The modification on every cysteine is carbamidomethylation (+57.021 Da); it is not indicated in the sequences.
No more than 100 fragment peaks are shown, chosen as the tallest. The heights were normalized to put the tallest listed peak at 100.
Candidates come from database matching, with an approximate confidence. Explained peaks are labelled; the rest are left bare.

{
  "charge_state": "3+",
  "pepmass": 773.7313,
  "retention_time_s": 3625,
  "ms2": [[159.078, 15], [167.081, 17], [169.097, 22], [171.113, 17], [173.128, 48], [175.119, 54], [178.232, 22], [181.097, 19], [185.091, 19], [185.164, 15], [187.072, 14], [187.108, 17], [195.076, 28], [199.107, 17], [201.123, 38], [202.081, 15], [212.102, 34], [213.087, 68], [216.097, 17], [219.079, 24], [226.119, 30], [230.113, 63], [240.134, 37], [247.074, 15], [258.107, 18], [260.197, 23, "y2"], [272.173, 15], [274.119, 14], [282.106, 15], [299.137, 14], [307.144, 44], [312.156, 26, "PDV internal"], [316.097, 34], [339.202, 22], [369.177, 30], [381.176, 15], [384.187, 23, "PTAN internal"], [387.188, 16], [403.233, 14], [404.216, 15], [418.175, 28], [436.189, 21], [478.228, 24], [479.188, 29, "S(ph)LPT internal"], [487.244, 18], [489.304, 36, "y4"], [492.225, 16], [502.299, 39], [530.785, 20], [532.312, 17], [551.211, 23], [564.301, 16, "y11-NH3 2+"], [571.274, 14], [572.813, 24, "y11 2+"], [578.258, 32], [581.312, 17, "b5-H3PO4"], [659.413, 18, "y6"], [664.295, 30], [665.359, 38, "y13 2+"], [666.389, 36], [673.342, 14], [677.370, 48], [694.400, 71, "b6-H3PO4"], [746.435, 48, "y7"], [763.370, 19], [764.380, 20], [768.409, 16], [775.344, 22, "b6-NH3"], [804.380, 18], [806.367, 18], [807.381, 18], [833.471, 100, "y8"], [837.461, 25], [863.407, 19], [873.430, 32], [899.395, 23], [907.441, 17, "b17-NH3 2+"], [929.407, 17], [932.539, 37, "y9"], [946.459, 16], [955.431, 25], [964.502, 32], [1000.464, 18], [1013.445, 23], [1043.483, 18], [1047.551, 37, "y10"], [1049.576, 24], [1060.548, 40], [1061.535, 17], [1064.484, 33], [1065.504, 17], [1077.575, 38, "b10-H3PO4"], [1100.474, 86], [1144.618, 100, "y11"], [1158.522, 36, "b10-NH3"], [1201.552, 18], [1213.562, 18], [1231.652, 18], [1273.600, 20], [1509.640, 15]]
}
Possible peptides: {"QQRVS(ph)LPTANPDVSSGITQIK": "98%"}
Modifications: phosphorylation on S5
Chemical formula: C95H164N29O36P
Theoretical neutral mass: 2318.1631 Da
Cleavages seen: 9 of 20
Source protein: Metabotropic glycine receptor (Gpr158, Q8C419)
Residues: 972-992
Taxon: Mus musculus
Precursor neutral mass: 2318.172 Da

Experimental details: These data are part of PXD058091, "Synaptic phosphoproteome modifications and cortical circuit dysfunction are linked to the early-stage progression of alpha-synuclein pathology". Organism of origin: Mus musculus. The sample: strain: C57; material: sensorimotor cortex homogenate; treatment: alpha-synuclein preformed fibrils; time: 3 months post-injection; extract: phosphopeptide enrichment (PolyMAC). The sample was digested using trypsin. Spectra were recorded on Orbitrap Fusion Lumos using HCD fragmentation.